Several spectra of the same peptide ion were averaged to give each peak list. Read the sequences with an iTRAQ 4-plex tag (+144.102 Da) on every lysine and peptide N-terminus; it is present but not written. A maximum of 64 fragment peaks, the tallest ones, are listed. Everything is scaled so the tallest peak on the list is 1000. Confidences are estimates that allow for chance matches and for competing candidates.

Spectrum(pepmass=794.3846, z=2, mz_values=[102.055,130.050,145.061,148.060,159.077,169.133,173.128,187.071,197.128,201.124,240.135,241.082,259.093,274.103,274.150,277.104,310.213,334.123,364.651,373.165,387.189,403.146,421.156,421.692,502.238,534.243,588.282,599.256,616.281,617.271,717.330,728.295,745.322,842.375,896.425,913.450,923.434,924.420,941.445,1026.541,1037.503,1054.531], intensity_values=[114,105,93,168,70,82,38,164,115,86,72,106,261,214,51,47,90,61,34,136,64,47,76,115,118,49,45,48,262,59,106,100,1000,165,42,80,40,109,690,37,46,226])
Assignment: ENNNEPVILSGEE
ID confidence: high, 99%
Modifications: only the fixed ones | Molecular formula: C63[13C]3H106N17[15N]O27 | Calculated monoisotopic mass: 1586.7546 Da | Bonds covered: 11 of 12 | Stretches of unproven order: none
Explained peaks: 102.055 immonium E, 130.050 y1-H2O, 145.061 internal-SG, 148.060 y1, 159.077 internal-GE-CO, 169.133 internal-PV-CO, 173.128 internal-LS-CO, 187.071 internal-GE, 197.128 internal-PV, 201.124 internal-LS, 259.093 y2-H2O, 274.103 internal-SGE, 274.150 b1, 277.104 y2, 310.213 internal-PVI, 334.123 y3, 387.189 internal-LSGE, 403.146 y4-H2O, 421.156 y4, 502.238 b3, 534.243 y5, 588.282 a4, 599.256 b4-NH3, 616.281 b4, 717.330 a5, 728.295 b5-NH3, 745.322 b5, 842.375 b6, 913.450 a7, 923.434 b7-H2O, 924.420 b7-NH3, 941.445 b7, 1026.541 a8, 1037.503 b8-NH3, 1054.531 b8

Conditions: Source organism: Plasmodium falciparum. Fragmentation technique: HCD.